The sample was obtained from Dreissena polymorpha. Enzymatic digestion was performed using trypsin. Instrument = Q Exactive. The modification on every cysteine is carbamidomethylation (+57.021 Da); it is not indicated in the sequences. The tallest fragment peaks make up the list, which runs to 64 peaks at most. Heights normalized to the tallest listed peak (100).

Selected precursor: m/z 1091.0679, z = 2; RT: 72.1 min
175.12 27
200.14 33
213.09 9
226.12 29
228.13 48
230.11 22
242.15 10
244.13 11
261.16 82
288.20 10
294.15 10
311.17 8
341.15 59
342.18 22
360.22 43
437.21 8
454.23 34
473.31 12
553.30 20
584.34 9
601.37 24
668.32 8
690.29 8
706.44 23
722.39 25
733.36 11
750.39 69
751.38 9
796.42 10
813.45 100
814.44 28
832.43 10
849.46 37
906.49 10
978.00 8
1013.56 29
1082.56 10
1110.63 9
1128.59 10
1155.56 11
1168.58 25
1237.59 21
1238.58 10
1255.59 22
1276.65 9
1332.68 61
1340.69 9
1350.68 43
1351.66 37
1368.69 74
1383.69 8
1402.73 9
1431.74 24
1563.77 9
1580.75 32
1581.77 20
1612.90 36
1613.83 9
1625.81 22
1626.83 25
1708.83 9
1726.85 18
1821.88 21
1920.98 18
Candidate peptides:
  NLNLTGHVGFDSLPDQLVNK 99%
Formula: C96H153N27O31 | Theoretical neutral mass: 2180.1226 Da | Explained intensity: 79% | Bonds covered: 15 of 19 | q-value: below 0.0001 | From protein: Septin (DPMN_159526, A0A9D4IMX2) | Protein positions: 38-57 | Observed mass: 2180.121 Da | Order not fixed by the main ion series: N1-L2, G6-H7, P14-D15, N19-K20
Peak annotations: 200.14: a(2), 213.09: PD internal, 228.13: b(2), 242.15: QL internal, 244.13: y(2)-NH3, 261.16: y(2), 341.15: PDQ internal, 342.18: b(3), 360.22: y(3), 454.23: LPDQ internal, 473.31: y(4), 553.30: PDQLV internal, 584.34: y(5)-NH3, 601.37: y(5), 722.39: a(7), 733.36: b(7)-NH3, 750.39: b(7), 796.42: y(7)-NH3, 813.45: y(7), 832.43: b(8)-NH3, 849.46: b(8), 906.49: b(9), 1013.56: y(9), 1082.56: parent-NH3^2, 1128.59: y(10), 1168.58: b(11), 1237.59: b(12)-H2O, 1238.58: b(12)-NH3, 1255.59: b(12), 1332.68: y(12), 1340.69: a(13), 1350.68: b(13)-H2O, 1351.66: b(13)-NH3, 1368.69: b(13), 1431.74: y(13), 1580.75: b(15), 1625.81: y(15), 1626.83: y(15) isotope, 1708.83: b(16), 1726.85: y(16), 1821.88: b(17), 1920.98: b(18)